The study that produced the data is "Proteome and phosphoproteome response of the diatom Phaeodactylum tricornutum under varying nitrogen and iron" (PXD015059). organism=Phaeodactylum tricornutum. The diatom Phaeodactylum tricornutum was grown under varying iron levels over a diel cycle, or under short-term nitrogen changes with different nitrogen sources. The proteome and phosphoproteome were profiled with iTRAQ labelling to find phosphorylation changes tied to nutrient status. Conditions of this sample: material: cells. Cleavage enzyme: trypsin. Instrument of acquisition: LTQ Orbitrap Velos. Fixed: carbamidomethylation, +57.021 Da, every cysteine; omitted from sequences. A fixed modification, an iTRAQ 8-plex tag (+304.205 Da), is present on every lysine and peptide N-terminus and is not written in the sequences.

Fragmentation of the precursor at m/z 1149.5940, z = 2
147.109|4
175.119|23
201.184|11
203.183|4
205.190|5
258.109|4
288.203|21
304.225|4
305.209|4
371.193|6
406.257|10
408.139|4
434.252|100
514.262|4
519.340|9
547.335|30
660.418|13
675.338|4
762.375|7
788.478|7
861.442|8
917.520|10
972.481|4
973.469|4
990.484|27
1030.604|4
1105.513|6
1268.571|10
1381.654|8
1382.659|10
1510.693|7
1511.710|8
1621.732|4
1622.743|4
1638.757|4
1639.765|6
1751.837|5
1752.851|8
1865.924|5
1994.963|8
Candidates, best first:
1. EILQEIYDEVSSGNEIR [confident]
Modified residues: only the fixed ones | Calculated mass: 2297.1694 Da | Error: +1.8 ppm | Share of listed intensity explained: 88% | Observed mass: 2297.173 Da | Residues the ladder does not order: S12-E15
Assigned peaks:
- 175.119: y1
- 258.109: QE internal
- 288.203: y2
- 305.209: cleaved tag
- 371.193: LQE internal
- 406.257: a1
- 408.139: YDE internal
- 434.252: b1
- 514.262: y4-17
- 519.340: a2
- 547.335: b2
- 660.418: b3
- 675.338: y6
- 762.375: y7
- 788.478: b4
- 861.442: y8
- 917.520: b5
- 972.481: y9-18
- 973.469: y9-17
- 990.484: y9
- 1030.604: b6
- 1105.513: y10
- 1268.571: y11
- 1381.654: y12
- 1382.659: y12 M+1
- 1510.693: y13
- 1621.732: y14-17
- 1622.743: y14-17 M+1
- 1638.757: y14
- 1639.765: y14 M+1
- 1751.837: y15
- 1752.851: y15 M+1